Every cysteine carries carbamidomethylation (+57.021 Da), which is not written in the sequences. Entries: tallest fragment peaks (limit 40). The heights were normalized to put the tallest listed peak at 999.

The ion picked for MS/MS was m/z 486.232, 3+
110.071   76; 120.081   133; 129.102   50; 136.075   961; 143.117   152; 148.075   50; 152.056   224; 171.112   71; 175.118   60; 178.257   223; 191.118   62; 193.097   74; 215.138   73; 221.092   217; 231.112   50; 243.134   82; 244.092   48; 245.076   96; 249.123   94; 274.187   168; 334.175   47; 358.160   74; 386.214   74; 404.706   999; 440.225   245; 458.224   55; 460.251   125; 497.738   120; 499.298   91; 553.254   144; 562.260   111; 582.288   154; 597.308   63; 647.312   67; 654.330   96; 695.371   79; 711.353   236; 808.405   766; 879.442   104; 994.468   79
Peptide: YGLEDAPGGHGEVR (99%)
Elemental formula: C62H93N19O22
Protein's organism: Homo sapiens
Neutral mass: 1455.674 Da
What each peak is:
110.071   76 Imm-H; 120.081   133 n/a; 129.102   50 n/a; 136.075   961 Imm-Y; 143.117   152 internal-GL-CO; 148.075   50 n/a; 152.056   224 n/a; 171.112   71 internal-GL; 175.118   60 y(1)+; 178.257   223 n/a; 191.118   62 n/a; 193.097   74 a(2)+; 215.138   73 internal-LE-CO; 221.092   217 b(2)+; 231.112   50 n/a; 243.134   82 internal-LE; 244.092   48 n/a; 245.076   96 internal-ED; 249.123   94 n/a; 274.187   168 y(2)+; 334.175   47 b(3)+; 358.160   74 internal-LED; 386.214   74 n/a; 404.706   999 y(8)++; 440.225   245 y(9)++; 458.224   55 n/a; 460.251   125 y(4)+; 497.738   120 y(10)++; 499.298   91 n/a; 553.254   144 y(11)-H2O++; 562.260   111 y(11)++; 582.288   154 n/a; 597.308   63 y(5)+; 647.312   67 y(13)++; 654.330   96 y(6)+; 695.371   79 n/a; 711.353   236 y(7)+; 808.405   766 y(8)+; 879.442   104 y(9)+; 994.468   79 y(10)+

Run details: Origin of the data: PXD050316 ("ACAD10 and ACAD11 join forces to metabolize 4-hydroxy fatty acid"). Organism(s): Homo sapiens. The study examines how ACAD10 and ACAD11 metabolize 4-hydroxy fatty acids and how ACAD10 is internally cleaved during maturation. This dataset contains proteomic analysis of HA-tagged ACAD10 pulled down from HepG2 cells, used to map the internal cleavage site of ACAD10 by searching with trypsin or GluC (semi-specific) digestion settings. Peptides were produced with trypsin as the protease. Note that the data were acquired on Orbitrap Fusion Lumos with HCD fragmentation.